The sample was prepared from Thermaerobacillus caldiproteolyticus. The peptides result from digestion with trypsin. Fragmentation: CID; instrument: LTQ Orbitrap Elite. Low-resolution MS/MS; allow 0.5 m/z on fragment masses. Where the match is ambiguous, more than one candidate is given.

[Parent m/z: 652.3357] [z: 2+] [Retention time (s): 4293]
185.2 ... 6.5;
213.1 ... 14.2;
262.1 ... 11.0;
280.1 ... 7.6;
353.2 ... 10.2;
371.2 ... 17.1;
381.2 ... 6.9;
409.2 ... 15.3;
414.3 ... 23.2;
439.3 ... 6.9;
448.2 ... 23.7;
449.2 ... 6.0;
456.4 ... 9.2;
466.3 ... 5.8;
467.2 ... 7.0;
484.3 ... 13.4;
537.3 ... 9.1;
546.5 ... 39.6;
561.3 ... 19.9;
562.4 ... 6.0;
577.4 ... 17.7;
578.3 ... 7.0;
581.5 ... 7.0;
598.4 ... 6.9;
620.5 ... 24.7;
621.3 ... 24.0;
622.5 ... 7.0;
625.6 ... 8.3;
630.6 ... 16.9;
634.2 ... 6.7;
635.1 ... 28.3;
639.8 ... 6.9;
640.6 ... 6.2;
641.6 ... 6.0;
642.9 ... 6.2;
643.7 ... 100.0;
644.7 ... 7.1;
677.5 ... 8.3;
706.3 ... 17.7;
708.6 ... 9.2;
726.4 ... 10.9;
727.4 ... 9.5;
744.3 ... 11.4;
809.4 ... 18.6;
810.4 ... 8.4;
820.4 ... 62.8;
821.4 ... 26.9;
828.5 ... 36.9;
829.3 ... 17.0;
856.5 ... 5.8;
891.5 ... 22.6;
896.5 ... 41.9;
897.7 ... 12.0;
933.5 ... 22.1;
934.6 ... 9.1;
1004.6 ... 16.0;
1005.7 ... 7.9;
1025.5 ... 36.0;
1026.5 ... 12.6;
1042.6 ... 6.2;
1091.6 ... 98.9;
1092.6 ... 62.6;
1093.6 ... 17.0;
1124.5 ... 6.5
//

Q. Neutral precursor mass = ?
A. A neutral mass of 1302.657 Da follows from (m/z − 1.00728) × 2.

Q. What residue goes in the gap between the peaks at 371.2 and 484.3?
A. The separation is 113.1, consistent with leucine or isoleucine (L/I) at residue mass 113.1.

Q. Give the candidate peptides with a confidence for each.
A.
1) VISALNEEWSR - confident, 99%

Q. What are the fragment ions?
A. a2 at 185.2, b2 at 213.1, y2 at 262.1, b4-H2O at 353.2, b4 at 371.2, y3 at 448.2, y3 isotope at 449.2, b5-H2O at 466.3, b5 at 484.3, y9²⁺ at 546.5, y4 at 577.4, y4 isotope at 578.3, b6-NH3 at 581.5, b6 at 598.4, prec-H2O²⁺ at 643.7, y5 at 706.3, y6 at 820.4, y6 isotope at 821.4, a8 at 828.5, b8 at 856.5, y7 at 933.5, y7 isotope at 934.6, y8 at 1004.6, y8 isotope at 1005.7, b9-NH3 at 1025.5, b9-NH3 isotope at 1026.5, b9 at 1042.6, y9 at 1091.6, y9 isotope at 1092.6

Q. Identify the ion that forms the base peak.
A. m/z 643.7 = prec-H2O²⁺; the whole peptide after loss of water.

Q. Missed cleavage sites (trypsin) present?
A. Count: 0.

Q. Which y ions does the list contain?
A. y2, y3, y4, y5, y6, y7, y8 and y9.